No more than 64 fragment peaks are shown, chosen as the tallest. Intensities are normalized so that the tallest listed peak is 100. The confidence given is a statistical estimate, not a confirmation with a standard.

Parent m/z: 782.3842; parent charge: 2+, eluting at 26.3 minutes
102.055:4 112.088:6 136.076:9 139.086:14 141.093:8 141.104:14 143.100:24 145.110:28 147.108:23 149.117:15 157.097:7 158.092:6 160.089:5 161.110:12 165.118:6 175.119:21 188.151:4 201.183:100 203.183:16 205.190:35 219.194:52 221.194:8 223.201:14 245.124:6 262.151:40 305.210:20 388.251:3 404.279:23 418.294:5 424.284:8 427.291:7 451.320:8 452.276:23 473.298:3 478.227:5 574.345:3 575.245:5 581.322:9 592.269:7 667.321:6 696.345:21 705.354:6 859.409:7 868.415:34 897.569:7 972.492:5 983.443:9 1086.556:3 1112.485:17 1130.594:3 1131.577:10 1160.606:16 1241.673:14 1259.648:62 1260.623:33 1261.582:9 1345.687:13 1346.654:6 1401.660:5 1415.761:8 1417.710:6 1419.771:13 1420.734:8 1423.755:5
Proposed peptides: {"[iTRAQ8plex]-FEDYLNSESR": 0.99}
Elemental formula: C61[13C]7H102N17[15N]O24
Calculated mass: 1562.7520 Da
Precursor mass error: +1.2 ppm
Matched intensity: 29%
Neutral mass: 1562.754 Da
Stretches of unproven order: S7-E8
Ion assignments:
y1 +R 175.119
y2 +S 262.151
y4 +SE 478.227
y5 +N 592.269
y6 +L 705.354
y7 +Y 868.415
y8 +D 983.443
y9 +E 1112.485
b1 +[iTRAQ8plex]-F 452.276
b2 +E 581.322
b3 +D 696.345
b4 +Y 859.409
b5 +L 972.492
b6 +N 1086.556
y1-NH3 158.092
y2-NH3 245.124
y5-NH3 575.245
a1 424.284
immonium E 102.055
immonium R-NH3 112.088
immonium Y 136.076
cleaved tag 305.210

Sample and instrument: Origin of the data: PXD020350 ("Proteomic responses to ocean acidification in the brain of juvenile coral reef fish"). Material from Acanthochromis polyacanthus was analysed. Recorded for this sample: material: whole brain; time: juvenile, 5 weeks old; extract: protein, tryptic peptides, SCX fractionated; mixed channels: control and elevated CO2 (short-term, long-term, inter-generational) for sensitive and tolerant parental phenotypes. Cleaved with trypsin. Data acquired on Q Exactive HF.